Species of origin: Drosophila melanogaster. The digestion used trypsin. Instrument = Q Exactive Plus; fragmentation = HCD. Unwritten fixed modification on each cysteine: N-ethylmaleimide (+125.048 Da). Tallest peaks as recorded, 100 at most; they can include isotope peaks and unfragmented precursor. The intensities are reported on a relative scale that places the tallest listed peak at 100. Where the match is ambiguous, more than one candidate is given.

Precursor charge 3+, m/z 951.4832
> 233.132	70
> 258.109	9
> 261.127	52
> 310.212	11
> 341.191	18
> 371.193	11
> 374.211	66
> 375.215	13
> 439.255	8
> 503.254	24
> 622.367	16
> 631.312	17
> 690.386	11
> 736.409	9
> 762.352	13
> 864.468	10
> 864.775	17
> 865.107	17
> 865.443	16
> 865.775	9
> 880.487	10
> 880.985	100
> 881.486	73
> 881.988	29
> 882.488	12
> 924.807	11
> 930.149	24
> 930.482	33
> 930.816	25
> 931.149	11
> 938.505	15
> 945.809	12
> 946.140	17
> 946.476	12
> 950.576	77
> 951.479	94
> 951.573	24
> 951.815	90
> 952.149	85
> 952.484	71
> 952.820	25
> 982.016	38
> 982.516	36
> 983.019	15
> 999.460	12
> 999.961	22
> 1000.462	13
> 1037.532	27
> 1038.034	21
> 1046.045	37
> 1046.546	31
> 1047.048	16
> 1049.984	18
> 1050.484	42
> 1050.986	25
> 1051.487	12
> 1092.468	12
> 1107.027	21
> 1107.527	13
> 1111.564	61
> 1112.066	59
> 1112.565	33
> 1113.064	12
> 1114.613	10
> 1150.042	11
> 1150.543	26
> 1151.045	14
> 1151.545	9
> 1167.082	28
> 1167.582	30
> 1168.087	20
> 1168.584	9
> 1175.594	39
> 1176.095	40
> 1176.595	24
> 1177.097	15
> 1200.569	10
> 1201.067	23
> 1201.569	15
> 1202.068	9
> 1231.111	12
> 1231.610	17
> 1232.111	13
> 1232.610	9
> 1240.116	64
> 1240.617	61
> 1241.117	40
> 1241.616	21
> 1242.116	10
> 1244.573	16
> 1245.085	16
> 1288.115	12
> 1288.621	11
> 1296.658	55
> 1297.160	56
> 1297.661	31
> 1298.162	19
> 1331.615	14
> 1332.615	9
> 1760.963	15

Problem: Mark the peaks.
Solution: 341.191 y3, 622.367 y6, 736.409 y7, 864.468 y8, 1114.613 y10, 690.386 y12^2, 1760.963 y16, 880.985 y16^2, 938.505 y17^2, 982.016 y18^2, 1046.045 y19^2, 1111.564 y20^2, 1175.594 y21^2, 1240.116 y22^2, 1296.658 y23^2, 864.775 y23^3, 261.127 b2, 374.211 b3, 503.254 b4, 631.312 b5, 762.352 b6, 1092.468 b9, 1037.532 y19-17^2, 1167.082 y21-17^2, 1231.111 y22-18^2, 310.212 b3-64, 439.255 b4-64, 1107.027 b19-18^2, 233.132 a2, 930.149 prec-64^3, 945.809 prec-17^3, 951.479 prec^3, 258.109 internal-EQ, 371.193 internal-LEQ, 375.215 b3 isotope, 865.107 y23^3 isotope, 865.443 y23^3 2nd isotope, 865.775 y23^3 3rd isotope, 881.486 y16^2 isotope, 881.988 y16^2 2nd isotope, 882.488 y16^2 3rd isotope, 930.482 prec-64^3 isotope, 930.816 prec-64^3 2nd isotope, 931.149 prec-64^3 3rd isotope, 946.140 prec-17^3 isotope, 946.476 prec-17^3 2nd isotope, 951.815 prec^3 isotope, 952.149 prec^3 2nd isotope, 952.484 prec^3 3rd isotope, 982.516 y18^2 isotope, 983.019 y18^2 2nd isotope, 1038.034 y19-17^2 isotope, 1046.546 y19^2 isotope, 1047.048 y19^2 2nd isotope, 1107.527 b19-18^2 isotope, 1112.066 y20^2 isotope, 1112.565 y20^2 2nd isotope, 1113.064 y20^2 3rd isotope, 1167.582 y21-17^2 isotope, 1168.087 y21-17^2 2nd isotope, 1168.584 y21-17^2 3rd isotope, 1176.095 y21^2 isotope, 1176.595 y21^2 2nd isotope, 1177.097 y21^2 3rd isotope, 1231.610 y22-18^2 isotope, 1232.111 y22-18^2 2nd isotope, 1232.610 y22-18^2 3rd isotope, 1240.617 y22^2 isotope, 1241.117 y22^2 2nd isotope, 1241.616 y22^2 3rd isotope, 1297.160 y23^2 isotope, 1297.661 y23^2 2nd isotope, 1298.162 y23^2 3rd isotope

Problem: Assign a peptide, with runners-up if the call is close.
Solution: M[Oxidation]ILEQMQSDPNAVK[Label:13C(6)15N(2)]EHLQNPAIADK[Label:13C(6)15N(2)] (99%)